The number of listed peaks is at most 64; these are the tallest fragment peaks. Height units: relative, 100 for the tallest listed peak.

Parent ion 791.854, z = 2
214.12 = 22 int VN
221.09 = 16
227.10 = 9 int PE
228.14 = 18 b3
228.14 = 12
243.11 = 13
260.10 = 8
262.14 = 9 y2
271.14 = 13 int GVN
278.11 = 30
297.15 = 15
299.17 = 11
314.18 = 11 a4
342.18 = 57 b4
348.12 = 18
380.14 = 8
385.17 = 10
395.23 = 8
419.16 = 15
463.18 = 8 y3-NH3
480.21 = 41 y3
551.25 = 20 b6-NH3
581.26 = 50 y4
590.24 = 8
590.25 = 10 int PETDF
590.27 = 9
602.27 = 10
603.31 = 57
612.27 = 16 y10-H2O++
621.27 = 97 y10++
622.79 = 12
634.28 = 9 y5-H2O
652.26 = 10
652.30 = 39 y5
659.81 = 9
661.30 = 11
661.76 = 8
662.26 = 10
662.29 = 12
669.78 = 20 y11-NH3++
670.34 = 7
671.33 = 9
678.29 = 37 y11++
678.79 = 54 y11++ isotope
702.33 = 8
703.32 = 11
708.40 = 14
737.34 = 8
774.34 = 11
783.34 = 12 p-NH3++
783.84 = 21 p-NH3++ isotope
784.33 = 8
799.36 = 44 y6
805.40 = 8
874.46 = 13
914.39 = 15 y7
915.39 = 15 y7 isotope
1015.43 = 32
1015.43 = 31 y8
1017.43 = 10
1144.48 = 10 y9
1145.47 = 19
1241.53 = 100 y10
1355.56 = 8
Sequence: AGVNPETDFATW(+31.99)DK
Certainty: highly likely, 90%
Molecular formula: C69H99N17O26; Calculated monoisotopic mass: 1581.6947 Da; Intensity explained: 62%; Backbone bonds with an ion: 10 of 13; Protein match: Extracellular solute-binding protein family 1 (Cthe_1020, A3DE73); Residues: 177-190; Species: Acetivibrio thermocellus; Precursor neutral mass: 1581.693 Da; Residues whose order the peaks leave open: A1-V3, D13-K14

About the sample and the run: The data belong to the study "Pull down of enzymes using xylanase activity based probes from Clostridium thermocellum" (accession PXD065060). This sample is of Acetivibrio thermocellus DSM 2360 origin. Conditions of this sample: strain: DSM 2360; material: secretome; medium: MTC medium with cellobiose. Enzyme: trypsin. Instrument of acquisition: timsTOF HT.